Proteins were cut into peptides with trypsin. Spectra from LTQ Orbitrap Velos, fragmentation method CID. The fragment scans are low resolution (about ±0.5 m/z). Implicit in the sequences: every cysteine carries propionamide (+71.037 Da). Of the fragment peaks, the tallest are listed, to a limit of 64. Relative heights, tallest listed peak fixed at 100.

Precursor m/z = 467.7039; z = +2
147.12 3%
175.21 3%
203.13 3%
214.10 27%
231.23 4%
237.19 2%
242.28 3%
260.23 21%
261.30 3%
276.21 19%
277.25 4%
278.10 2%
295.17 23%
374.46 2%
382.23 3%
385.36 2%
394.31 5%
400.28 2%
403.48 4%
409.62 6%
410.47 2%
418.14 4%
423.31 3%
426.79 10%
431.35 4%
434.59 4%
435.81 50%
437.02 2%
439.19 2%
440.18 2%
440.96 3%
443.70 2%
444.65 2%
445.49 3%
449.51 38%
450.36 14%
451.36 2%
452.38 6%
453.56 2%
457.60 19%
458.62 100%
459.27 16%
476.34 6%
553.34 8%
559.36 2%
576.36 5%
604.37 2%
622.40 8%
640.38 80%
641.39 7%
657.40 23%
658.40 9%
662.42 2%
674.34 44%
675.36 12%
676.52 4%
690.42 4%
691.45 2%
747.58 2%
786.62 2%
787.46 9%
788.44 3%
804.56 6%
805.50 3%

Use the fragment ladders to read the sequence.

The neutral mass calculated from the precursor m/z 467.7039 and charge 2+ is 933.393 Da.

y fragments, read from the C-terminus, starting with one water and one proton (19.018):
y1 147.12: +128.10 = K/Q
y(n) 452.38: +305.26 = a gap that may be C(+71.04) + M (this step gives no order)
y(n) 553.34: +100.96 = T
y(n) 640.38: +87.04 = S
y(n) 787.46: +147.08 = perhaps F, or M(+15.99)
MH+ exceeds the last y ion by 146.94, corresponding to F

From a start of one proton (1.007), the b ions read from the N-terminal end:
b2 295.17: +294.16 = a gap that may be F + F, or F + M(+15.99), or M + Y, or M(+15.99) + M(+15.99) (this step gives no order)
b3 382.23: +87.06 = S
b(n) 641.39: +259.16 = a gap that may be K/Q + M (this step gives no order)
b(n) 788.44: +147.05 = perhaps F, or M(+15.99)
From the last b ion up to MH+ less water: 127.95 = K/Q

From b 641.39, y 452.38 and the neutral mass: 158.36 = a gap that may be A + S, or G + T (this step gives no order)

Reading, N- to C-terminus: F[147.08 Da]ST[158.36 Da][147.05 Da](K/Q) (unresolved stretches are given as masses).

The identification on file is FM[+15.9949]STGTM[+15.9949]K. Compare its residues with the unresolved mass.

147.08 = M[+15.9949] (calculated 147.035)
158.36 = GT (calculated 158.069)
147.05 = M[+15.9949] (calculated 147.035)
The peptide's calculated mass is 933.394 Da.

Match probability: 99%
Assignments: 147.12 is y1, 276.21 is y2-H2O, 295.17 is b2, 382.23 is b3, 394.31 is y7++, 452.38 is y4, 453.56 is y4 13C, 458.62 is precursor-H2O++, 553.34 is y5, 622.40 is y6-H2O, 640.38 is y6, 641.39 is b6, 787.46 is y7, 788.44 is b7